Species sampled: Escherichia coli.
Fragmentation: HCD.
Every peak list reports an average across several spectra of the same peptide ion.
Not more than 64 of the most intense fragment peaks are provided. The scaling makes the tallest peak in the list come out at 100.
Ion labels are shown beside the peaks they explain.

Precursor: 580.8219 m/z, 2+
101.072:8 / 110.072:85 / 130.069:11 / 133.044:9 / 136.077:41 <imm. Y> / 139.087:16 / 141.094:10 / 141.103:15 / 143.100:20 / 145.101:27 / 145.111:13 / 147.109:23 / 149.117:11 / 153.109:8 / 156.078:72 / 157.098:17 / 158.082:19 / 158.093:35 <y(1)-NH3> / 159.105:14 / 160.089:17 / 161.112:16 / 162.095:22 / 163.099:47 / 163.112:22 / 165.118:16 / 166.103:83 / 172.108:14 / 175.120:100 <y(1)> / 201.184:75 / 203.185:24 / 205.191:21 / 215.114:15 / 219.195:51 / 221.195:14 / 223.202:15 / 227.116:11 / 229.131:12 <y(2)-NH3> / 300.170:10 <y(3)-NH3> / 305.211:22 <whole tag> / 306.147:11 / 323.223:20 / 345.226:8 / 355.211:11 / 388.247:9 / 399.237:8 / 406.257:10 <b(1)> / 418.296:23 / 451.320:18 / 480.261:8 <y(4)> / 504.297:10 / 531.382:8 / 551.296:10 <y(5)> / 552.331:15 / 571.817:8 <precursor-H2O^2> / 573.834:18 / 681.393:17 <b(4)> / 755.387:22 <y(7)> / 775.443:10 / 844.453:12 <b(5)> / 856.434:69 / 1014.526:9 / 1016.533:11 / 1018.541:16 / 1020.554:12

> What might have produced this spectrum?
(itraq8)-TGFAYAAR (very high, 99%)

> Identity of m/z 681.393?
It is b(4) at m/z 681.393: the first 4 residues (TGFA), charge 1+.